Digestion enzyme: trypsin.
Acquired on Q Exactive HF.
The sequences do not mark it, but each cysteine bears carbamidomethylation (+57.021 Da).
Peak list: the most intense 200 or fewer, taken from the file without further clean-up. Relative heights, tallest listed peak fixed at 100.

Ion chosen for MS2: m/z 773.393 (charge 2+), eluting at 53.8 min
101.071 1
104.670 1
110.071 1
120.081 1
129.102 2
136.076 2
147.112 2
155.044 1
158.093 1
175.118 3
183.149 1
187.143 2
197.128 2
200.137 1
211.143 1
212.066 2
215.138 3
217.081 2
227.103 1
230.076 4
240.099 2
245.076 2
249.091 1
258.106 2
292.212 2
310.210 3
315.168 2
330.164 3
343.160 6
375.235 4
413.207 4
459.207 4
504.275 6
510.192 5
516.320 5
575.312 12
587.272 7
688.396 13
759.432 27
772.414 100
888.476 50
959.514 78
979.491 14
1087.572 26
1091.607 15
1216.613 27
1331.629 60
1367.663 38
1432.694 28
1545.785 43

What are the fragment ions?
* 101.07 = imm. Q
* 158.09 = y1-NH3
* 175.12 = y1
* 187.14 = a2
* 197.13 = b2-H2O
* 215.14 = b2
* 217.08 = internal TD
* 240.10 = internal EQ-H2O
* 245.08 = internal DE
* 258.11 = internal EQ
* 330.16 = b3
* 375.24 = y3
* 459.21 = b4
* 504.28 = y4
* 575.31 = y5
* 587.27 = b5
* 688.40 = y6
* 759.43 = y7
* 888.48 = y8
* 959.51 = y9
* 1087.57 = y10
* 1216.61 = y11
* 1331.63 = y12
* 1432.69 = y13

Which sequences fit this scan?
* ITDEQAEALAESLR: high, 99%

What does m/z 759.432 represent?
At m/z 759.432 the ion is y7, which denotes the last 7 residues (ALAESLR), charge 1+.

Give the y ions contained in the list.
y1, y3, y4, y5, y6, y7, y8, y9, y10, y11, y12 and y13.

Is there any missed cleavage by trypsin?
The peptide contains none.